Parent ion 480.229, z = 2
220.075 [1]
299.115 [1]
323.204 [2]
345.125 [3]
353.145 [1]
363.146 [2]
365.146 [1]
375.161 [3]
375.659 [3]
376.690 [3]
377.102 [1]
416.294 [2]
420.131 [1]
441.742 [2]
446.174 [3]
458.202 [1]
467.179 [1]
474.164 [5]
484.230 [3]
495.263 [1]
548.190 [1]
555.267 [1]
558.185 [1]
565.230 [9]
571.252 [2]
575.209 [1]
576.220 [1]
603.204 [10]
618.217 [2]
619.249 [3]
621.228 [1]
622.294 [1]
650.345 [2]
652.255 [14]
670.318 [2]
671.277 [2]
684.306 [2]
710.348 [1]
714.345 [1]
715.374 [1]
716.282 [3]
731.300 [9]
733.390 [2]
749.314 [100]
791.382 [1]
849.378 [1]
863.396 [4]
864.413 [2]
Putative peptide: PLPSC[Carbamidomethyl]EEK
ID confidence: high, 99%
Intensity explained: 66%
Organism: Homo sapiens
Stretches of unproven order: P1-L2, E7-K8
Identified fragments: PSC[Carbamidomethyl] internal (345.125), y6++ (375.161), PSC[Carbamidomethyl]E internal (474.164), b5+ (555.267), y4+ (565.230), y5+ (652.255), b6+ (684.306), y6-H2O+ (731.300), y6+ (749.314)

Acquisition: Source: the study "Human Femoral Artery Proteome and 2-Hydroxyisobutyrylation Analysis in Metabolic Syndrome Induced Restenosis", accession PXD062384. The sample material stems from Homo sapiens. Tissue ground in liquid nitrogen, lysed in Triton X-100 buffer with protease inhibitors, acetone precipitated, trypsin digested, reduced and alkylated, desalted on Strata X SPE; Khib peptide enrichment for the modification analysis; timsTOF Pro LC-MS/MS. Protease: trypsin. The data come from timsTOF Pro. Charge deconvolution was applied to those fragments whose charge was readable.